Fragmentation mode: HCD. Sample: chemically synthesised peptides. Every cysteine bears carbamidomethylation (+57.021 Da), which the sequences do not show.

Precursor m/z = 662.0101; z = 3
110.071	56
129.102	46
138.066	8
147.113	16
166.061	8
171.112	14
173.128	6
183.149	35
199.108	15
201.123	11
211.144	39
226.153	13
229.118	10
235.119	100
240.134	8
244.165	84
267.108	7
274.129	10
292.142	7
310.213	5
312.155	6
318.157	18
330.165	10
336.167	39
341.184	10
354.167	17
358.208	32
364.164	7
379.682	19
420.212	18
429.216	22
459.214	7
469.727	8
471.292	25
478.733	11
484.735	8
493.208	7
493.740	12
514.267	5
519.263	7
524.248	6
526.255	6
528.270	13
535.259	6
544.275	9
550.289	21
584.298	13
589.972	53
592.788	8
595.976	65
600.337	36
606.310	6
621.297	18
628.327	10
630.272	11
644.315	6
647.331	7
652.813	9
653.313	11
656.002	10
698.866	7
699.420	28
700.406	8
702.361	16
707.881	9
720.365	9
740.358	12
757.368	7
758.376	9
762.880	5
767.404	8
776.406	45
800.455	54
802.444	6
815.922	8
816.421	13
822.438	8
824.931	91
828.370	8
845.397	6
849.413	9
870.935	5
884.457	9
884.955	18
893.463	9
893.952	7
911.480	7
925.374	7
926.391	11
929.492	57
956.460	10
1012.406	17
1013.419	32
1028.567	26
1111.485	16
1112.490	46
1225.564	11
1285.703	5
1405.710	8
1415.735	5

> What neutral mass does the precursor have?
The m/z less the proton mass (1.00728), all multiplied by 3, is 1983.008 Da.

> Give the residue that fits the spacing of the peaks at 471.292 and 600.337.
The gap comes to 129.045. The residue that fits is glutamate (E), residue mass 129.043.

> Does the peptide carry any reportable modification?
Nope.

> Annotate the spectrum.
int PH = 235.119, y14++ = 824.931, y2 = 244.165, y15+++ = 595.976, y8 = 929.492, imm H = 110.071, y7 = 800.455, y1-H2O = 129.102, y13++ = 776.406, b3 = 336.167, y5 = 600.337, y3 = 358.208, y9 = 1028.567, y4 = 471.292, y14+++ = 550.289, b3-H2O = 318.157, int PHEEK = 621.297, y15-NH3++ = 884.955, y1 = 147.113, b2 = 199.108, a2 = 171.112, b9++ = 528.270, y14-NH3++ = 816.421, y2-H2O = 226.153, int TV = 201.123, b8++ = 478.733, y3-NH3 = 341.184, b8 = 956.460, y16+++ = 628.327, int VE = 229.118, int VET = 330.165, prec-H2O+++ = 656.002, int PHEEKV = 720.365, y12++ = 707.881, y15++ = 893.463, y15-H2O++ = 884.457, y14-H2O++ = 815.922, y13-H2O++ = 767.404, b8-H2O++ = 469.727, b7 = 828.370, b10++ = 592.788, b9-H2O++ = 519.263, int PHE = 364.164, y8-H2O = 911.480, int HE = 267.108, int PHEE = 493.208, b13++ = 757.368, y12-H2O++ = 698.866, int VET-H2O = 312.155, int HEEK = 524.248, int TV-CO = 173.128, b15++ = 870.935, y11 = 1285.703

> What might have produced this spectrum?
{"TPHPHEEKVETVEINPK": 0.99}